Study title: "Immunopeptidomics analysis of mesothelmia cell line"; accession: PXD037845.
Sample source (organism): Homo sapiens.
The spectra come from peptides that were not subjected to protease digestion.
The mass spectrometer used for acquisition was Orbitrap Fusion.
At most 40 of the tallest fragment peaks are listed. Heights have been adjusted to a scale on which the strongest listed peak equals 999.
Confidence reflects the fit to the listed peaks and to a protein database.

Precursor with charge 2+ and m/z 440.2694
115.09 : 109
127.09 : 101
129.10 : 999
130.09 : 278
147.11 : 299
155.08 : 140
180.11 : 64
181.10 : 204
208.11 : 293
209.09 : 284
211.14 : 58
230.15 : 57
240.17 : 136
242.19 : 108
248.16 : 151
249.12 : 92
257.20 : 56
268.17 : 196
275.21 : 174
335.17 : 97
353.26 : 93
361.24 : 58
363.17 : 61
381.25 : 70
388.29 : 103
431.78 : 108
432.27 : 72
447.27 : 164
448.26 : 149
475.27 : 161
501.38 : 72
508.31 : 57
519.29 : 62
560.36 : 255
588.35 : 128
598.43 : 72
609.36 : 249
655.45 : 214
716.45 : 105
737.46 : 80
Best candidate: AAKTFITK
P(correct): 0.99
Could also be: none in contention
Molecular formula: C41H70N10O11
Source protein: PH-interacting protein (PHIP, Q8WWQ0)
Organism: Homo sapiens
Observed mass: 878.524 Da
Residues whose order the peaks leave open: none
What each peak is:
147.11,y1
248.16,y2
361.24,y3
508.31,y4
609.36,y5
737.46,y6
519.29,b5
129.10,y1-H2O
130.09,y1-NH3
230.15,y2-H2O
115.09,a2
448.26,internal AKTF